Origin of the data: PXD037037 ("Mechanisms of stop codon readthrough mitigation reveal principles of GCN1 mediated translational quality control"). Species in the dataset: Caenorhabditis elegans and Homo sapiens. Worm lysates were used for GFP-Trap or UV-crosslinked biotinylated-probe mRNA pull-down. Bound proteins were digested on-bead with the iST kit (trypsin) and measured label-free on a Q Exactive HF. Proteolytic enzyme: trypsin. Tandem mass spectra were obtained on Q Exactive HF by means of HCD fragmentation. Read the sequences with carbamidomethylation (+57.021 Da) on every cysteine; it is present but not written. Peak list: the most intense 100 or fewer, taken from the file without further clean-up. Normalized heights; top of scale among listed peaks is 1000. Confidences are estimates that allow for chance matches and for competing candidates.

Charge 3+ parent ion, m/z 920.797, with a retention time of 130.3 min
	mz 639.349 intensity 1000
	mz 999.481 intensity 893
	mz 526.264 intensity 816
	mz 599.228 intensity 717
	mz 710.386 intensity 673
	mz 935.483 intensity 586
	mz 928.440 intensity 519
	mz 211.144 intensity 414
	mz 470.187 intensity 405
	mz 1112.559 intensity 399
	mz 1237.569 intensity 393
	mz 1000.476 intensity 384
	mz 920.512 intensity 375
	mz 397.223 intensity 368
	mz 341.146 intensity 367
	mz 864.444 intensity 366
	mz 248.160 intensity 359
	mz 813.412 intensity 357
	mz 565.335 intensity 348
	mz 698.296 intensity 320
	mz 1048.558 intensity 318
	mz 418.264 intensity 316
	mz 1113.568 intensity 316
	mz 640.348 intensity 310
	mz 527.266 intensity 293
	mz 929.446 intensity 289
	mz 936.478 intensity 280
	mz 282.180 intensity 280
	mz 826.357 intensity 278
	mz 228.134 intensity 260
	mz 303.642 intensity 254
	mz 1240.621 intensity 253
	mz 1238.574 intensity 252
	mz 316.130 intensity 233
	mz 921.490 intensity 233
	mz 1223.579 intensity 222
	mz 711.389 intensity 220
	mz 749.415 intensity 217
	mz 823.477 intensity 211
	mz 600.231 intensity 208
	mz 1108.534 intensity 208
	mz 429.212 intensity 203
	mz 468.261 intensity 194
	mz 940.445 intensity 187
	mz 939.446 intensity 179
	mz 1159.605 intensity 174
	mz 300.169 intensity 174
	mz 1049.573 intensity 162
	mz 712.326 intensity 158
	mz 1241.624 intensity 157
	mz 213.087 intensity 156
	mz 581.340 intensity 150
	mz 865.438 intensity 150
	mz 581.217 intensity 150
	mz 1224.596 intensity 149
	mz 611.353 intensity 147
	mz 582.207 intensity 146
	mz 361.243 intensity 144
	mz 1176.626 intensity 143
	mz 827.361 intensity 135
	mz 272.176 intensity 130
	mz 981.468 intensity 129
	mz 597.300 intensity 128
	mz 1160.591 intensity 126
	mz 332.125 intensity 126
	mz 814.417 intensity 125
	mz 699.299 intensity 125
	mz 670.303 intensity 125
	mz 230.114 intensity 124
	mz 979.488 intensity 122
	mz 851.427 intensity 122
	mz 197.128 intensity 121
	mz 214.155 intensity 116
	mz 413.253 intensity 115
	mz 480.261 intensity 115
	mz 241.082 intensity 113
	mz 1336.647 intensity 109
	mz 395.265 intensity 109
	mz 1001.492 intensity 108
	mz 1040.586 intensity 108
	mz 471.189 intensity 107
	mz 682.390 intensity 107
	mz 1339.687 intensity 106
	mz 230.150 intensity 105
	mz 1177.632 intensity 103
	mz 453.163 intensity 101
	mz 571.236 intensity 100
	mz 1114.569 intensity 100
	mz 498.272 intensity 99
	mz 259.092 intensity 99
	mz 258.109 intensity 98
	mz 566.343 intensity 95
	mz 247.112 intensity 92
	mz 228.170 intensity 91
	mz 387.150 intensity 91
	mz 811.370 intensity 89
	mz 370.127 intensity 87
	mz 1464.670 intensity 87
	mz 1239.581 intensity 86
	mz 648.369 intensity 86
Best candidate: AIPLWELPDQEEVQLADTM[Oxidation]FGLTK
Assignment confidence: high, 99%
Modified residues: oxidation on M19
Chemical formula: C125H194N28O40S
Monoisotopic mass: 2759.3728 Da
Share of listed intensity explained: 64%
Bond coverage: 15 of 23
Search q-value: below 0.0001
Protein: Twinkle mtDNA helicase (TWNK, Q96RR1)
Precursor neutral mass: 2759.369 Da
Ion assignments: y2 at 248.160 | y3 at 361.243 | y4 at 418.264 | y5 at 565.335 | y7 at 813.412 | y8 at 928.440 | y9 at 999.481 | y10 at 1112.559 | y11 at 1240.621 | y12 at 1339.687 | b3 at 282.180 | b4 at 395.265 | b5 at 581.340 | b6 at 710.386 | b7 at 823.477 | y2-H2O at 230.150 | y6-CH4SO at 648.369 | y7-CH4SO at 749.415 | y8-CH4SO at 864.444 | y9-CH4SO at 935.483 | y9-H2O at 981.468 | y10-CH4SO at 1048.558 | y11-CH4SO at 1176.626 | y23-NH3^2 at 1336.647 | a6 at 682.390 | int. PDQ at 341.146 | int. QEE at 387.150 | int. PLW at 397.223 | int. LWE at 429.212 | int. PDQE at 470.187 | int. PLWE at 526.264 | int. PDQEE at 599.228 | int. PLWEL at 639.349 | int. PDQEEV at 698.296 | int. PDQE+i at 471.189 | int. PLWE+i at 527.266 | y5+i at 566.343 | int. PDQEE+i at 600.231 | int. PLWEL+i at 640.348 | int. PDQEEV+i at 699.299 | b6+i at 711.389 | y7+i at 814.417 | y8+i at 929.446 | y9-CH4SO+i at 936.478 | y9+i at 1000.476 | y10+i at 1113.568 | y10+2i at 1114.569 | y11-CH4SO+i at 1177.632 | y11+i at 1241.624